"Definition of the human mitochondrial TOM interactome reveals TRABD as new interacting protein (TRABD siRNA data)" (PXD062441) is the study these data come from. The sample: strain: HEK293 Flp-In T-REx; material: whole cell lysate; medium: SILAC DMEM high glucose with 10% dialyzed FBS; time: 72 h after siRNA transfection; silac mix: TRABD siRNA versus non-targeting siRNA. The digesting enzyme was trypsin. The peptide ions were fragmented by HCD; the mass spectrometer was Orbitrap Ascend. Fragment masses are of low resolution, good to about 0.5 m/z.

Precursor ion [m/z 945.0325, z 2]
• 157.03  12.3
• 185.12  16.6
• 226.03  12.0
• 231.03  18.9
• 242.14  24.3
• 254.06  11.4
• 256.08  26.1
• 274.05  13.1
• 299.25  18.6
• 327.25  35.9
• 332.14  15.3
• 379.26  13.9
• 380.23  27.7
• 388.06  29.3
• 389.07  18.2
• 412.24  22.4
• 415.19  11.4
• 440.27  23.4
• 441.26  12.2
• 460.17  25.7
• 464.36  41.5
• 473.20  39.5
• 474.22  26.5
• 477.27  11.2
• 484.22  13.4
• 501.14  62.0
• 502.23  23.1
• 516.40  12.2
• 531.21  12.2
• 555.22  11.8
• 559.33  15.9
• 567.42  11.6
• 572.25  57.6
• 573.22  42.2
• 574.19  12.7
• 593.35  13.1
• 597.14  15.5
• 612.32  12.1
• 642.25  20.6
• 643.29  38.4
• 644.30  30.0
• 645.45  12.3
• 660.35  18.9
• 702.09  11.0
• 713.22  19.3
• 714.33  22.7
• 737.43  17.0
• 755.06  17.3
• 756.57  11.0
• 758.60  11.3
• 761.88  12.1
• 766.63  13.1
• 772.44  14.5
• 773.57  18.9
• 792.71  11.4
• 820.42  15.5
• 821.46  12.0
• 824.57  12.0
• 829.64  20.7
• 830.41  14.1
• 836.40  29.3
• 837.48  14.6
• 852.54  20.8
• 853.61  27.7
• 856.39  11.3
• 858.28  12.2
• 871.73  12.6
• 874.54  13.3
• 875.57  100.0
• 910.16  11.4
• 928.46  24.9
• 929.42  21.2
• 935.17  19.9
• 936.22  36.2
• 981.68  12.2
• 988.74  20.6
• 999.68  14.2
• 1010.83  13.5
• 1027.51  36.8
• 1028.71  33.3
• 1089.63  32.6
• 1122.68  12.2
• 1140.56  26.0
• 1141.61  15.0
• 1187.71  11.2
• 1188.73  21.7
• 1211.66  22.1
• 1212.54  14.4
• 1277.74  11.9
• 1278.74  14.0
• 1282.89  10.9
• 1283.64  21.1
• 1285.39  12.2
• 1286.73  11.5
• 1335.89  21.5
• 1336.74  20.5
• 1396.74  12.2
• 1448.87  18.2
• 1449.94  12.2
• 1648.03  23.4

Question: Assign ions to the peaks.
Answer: 242.14 is b2 | 464.36 is y4 | 555.22 is b5-18 | 593.35 is y5 | 772.44 is a7 | 824.57 is y15^2 | 875.57 is y8 | 936.22 is p-18^2 | 988.74 is y9 | 1089.63 is y10 | 1188.73 is y11 | 1278.74 is b12-18 | 1648.03 is y15

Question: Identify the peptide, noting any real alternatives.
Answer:
#1 LQPAYQVTLPGQEPIVK[+8.0142], 99%

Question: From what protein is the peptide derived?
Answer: Eukaryotic translation initiation factor 2D (EIF2D, P41214), residues 468 to 484.

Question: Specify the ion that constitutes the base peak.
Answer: m/z 875.57 represents y8, namely the last 8 residues (PGQEPIVK), charge 1+.

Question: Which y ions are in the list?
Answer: y4, y5, y8, y9, y10, y11 and y15.

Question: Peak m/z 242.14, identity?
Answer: m/z 242.14: b2, the first 2 residues (LQ), charge 1+.